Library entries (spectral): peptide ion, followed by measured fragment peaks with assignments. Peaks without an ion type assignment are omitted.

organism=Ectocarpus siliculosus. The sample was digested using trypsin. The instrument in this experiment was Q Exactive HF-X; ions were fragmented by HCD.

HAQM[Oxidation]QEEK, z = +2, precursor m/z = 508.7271
84.08	194	immonium K-NH3
102.06	163	immonium E
110.07	894	immonium H
129.10	374	y1-H2O
130.09	102	y1-NH3
147.11	362	y1
181.11	250	a2
209.10	618	b2
258.15	193	y2-H2O
276.16	174	y2
319.15	110	b3-H2O
337.16	71	b3
476.73	999	parent-CH4SO 2+
499.73	60	parent-H2O 2+
612.26	86	b5
741.30	105	b6
808.35	110	y6
815.39	144	y7-CH4SO
879.38	150	y7
Conf.: 99%

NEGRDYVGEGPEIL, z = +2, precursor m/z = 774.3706
136.08	690	immonium Y
216.10	166	a2
244.09	268	b2
245.19	362	y2
284.12	991	int. EGP
340.19	195	int. PEI
397.21	213	int. GPEI
471.28	187	y4
528.31	112	y5
539.23	168	b10 2+
572.24	110	b5
587.76	100	b11 2+
643.27	176	b12-H2O 2+
652.28	189	b12 2+
735.31	229	b6
891.40	288	b8
992.45	148	a9
1020.44	999	b9
1077.46	887	b10
1275.56	134	a12
1303.56	779	b12
Conf.: 99%

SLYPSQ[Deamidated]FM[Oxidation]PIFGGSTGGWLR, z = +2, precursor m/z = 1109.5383
173.13	100	a2
175.12	81	y1
185.09	39	int. PS
201.12	103	b2
295.11	36	int. FM[Oxidation]
296.12	94	int. PSQ[Deamidated]-H2O
314.13	92	int. PSQ[Deamidated]
364.19	47	b3
461.20	91	int. PSQ[Deamidated]F
588.33	33	y5
608.24	183	int. PSQ[Deamidated]FM[Oxidation]
659.30	33	b6-H2O
677.32	36	b6
689.37	41	y6
824.37	39	b7
833.42	78	y8
890.45	316	y9
895.95	138	y17-CH4SO 2+
918.94	32	y17-H2O 2+
919.43	48	y17-NH3 2+
927.95	451	y17 2+
971.41	38	b8
977.48	74	y18-CH4SO 2+
1009.48	112	y18 2+
1009.98	160	y18 2+ M+1
1037.51	338	y10
1150.58	36	y11
1247.65	999	y12
1330.69	111	y13-CH4SO
1394.69	147	y13
1477.76	92	y14-CH4SO
1541.76	111	y14
1542.76	115	y14 M+1
1757.81	38	y16
1790.89	111	y17-CH4SO
1854.91	123	y17
Conf.: 95%

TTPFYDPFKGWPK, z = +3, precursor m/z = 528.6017
120.08	206	immonium F
129.10	252	y1-H2O
130.09	333	y1-NH3
136.08	172	immonium Y
147.11	148	y1
159.09	76	immonium W
175.11	258	a2
203.10	144	b2
226.16	163	y2-H2O
227.14	175	y2-NH3
244.17	999	y2
430.25	246	y3
461.24	64	y11 3+
461.57	74	y11 3+ M+1
487.27	61	y4
523.22	138	int. PFYD
569.29	90	y9 2+
642.82	81	y10 2+
859.48	151	y7
Conf.: 99%